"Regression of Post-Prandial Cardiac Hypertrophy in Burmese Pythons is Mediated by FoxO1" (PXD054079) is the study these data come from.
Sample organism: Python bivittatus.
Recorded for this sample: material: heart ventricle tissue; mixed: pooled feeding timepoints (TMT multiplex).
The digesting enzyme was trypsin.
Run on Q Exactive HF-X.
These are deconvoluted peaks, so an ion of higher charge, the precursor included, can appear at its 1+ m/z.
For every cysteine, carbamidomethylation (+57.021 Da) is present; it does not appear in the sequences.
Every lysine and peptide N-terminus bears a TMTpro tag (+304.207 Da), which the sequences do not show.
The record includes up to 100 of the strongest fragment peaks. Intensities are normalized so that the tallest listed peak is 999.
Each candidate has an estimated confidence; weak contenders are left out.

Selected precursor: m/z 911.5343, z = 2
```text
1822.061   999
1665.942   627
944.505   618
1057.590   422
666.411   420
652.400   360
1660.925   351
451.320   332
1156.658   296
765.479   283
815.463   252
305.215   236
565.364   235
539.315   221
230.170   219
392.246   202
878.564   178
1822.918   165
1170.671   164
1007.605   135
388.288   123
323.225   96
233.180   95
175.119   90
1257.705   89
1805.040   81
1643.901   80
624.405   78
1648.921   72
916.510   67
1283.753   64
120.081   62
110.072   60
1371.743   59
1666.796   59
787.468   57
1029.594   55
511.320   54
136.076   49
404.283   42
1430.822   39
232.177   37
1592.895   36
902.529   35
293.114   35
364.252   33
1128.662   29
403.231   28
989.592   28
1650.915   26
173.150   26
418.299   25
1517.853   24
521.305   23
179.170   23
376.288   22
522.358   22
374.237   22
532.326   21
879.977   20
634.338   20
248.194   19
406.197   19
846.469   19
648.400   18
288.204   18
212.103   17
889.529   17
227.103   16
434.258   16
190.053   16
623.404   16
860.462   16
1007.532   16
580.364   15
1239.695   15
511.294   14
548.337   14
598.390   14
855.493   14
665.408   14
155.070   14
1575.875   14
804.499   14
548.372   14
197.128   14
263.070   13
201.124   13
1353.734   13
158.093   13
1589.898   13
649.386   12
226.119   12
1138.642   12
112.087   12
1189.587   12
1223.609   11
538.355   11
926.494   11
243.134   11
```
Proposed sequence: SFLYEIVTNK (99%)
PTMs: only the fixed ones
Formula: C73[13C]14H138N14[15N]4O23
Calculated monoisotopic mass: 1821.0533 Da
Intensity explained: 68%
Bond coverage: 9 of 9
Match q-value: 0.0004
From protein: Deoxynucleoside triphosphate triphosphohydrolase SAMHD1 (SAMHD1, A0A9F2NUU7)
Position in protein: 295-304
Species: Python bivittatus
Peak identities: 120.081 = Imm-F, 136.076 = Imm-Y, 201.124 = internal VT, 243.134 = internal EI, 293.114 = internal YE, 305.215 = whole tag, 364.252 = a1, 392.246 = b1, 406.197 = internal LYE, 451.320 = y1, 511.320 = a2, 521.305 = b2-H2O, 539.315 = b2, 548.337 = y2-NH3, 565.364 = y2, 624.405 = a3, 648.400 = y3-H2O, 649.386 = y3-NH3, 652.400 = b3, 666.411 = y3, 765.479 = y4, 787.468 = a4, 815.463 = b4, 878.564 = y5, 902.529 = p-H2O++, 916.510 = a5, 926.494 = b5-H2O, 944.505 = b5, 989.592 = y6-H2O, 1007.605 = y6, 1029.594 = a6, 1057.590 = b6, 1128.662 = a7, 1138.642 = b7-H2O, 1156.658 = b7, 1170.671 = y7, 1239.695 = b8-H2O, 1257.705 = b8, 1283.753 = y8, 1353.734 = b9-H2O, 1371.743 = b9, 1430.822 = y9, 1822.061 = p